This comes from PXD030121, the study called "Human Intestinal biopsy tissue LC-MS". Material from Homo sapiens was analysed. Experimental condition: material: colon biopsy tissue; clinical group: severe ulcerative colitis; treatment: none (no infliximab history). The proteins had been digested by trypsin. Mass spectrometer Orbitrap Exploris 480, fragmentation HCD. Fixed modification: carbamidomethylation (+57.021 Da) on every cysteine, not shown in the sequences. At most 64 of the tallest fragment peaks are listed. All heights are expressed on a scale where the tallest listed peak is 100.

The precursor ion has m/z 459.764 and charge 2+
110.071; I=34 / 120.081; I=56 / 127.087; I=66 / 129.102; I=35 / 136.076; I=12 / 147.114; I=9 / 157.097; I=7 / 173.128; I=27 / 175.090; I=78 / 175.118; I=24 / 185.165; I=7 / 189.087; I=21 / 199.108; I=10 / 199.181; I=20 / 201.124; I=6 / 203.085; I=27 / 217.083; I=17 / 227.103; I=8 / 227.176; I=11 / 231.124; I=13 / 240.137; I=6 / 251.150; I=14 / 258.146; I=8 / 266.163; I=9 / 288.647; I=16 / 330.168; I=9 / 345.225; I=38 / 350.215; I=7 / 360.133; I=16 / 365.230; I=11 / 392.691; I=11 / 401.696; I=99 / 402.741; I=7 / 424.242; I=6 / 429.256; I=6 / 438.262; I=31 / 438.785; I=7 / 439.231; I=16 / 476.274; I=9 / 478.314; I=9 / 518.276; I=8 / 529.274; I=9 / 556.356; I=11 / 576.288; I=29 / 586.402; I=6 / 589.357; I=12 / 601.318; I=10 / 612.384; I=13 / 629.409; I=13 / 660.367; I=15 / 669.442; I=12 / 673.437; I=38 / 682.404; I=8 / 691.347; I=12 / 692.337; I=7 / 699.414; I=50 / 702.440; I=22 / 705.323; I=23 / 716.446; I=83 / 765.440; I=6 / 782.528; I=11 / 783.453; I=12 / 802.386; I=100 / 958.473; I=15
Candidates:
  AMSK[Carbamyl]LGLR 90%
Modified residues: carbamylation on K4
Chemical formula: C38H71N13O11S
Share of listed intensity explained: 25%
Backbone bonds with an ion: 5 of 7
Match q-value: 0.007
Neutral mass: 917.513 Da
Residues whose order the peaks leave open: K4-L5, G6-L7
Labelled peaks:
ion	m/z
a2	175.090
y1	175.118
b2	203.085
y3	345.225
y6-NH3++	350.215
y7++	424.242
y5-NH3	612.384
y5	629.409
y6-NH3	699.414
y6	716.446